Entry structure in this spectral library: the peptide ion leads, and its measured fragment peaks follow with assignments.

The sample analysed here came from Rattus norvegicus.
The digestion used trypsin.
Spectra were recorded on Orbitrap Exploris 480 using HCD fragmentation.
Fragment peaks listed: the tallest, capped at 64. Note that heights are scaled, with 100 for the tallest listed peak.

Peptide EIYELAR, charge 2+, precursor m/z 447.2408
{110.071, 3}
{120.081, 2}
{129.066, 8}
{129.103, 2}
{130.086, 2}
{136.076, 93} [immonium Y]
{147.044, 3}
{147.113, 3}
{158.092, 2} [y1-NH3]
{170.118, 2}
{175.119, 17} [y1]
{185.128, 1} [int(LA)]
{187.144, 2}
{197.128, 36}
{215.139, 63} [a2]
{225.124, 5} [b2-H2O]
{229.129, 3} [y2-NH3]
{243.133, 8} [b2]
{246.126, 2}
{246.156, 21} [y2]
{249.159, 2}
{265.118, 12} [int(YE-CO)]
{293.113, 19} [int(YE)]
{308.658, 1}
{317.172, 3} [y5-H2O^2+]
{317.669, 1}
{326.176, 8} [y5^2+]
{334.177, 3}
{342.213, 3} [y3-NH3]
{359.240, 49} [y3]
{360.191, 2}
{388.187, 5} [b3-H2O]
{406.197, 3} [b3]
{415.726, 1}
{470.271, 10} [y4-H2O]
{471.268, 2}
{488.282, 53} [y4]
{536.279, 1}
{615.326, 2}
{616.355, 3}
{633.336, 2} [y5-H2O]
{634.320, 3} [y5-NH3]
{635.350, 2}
{651.346, 100} [y5]
{678.338, 1}
{764.424, 2} [y6]
{765.437, 1}
Assignment confidence: near certain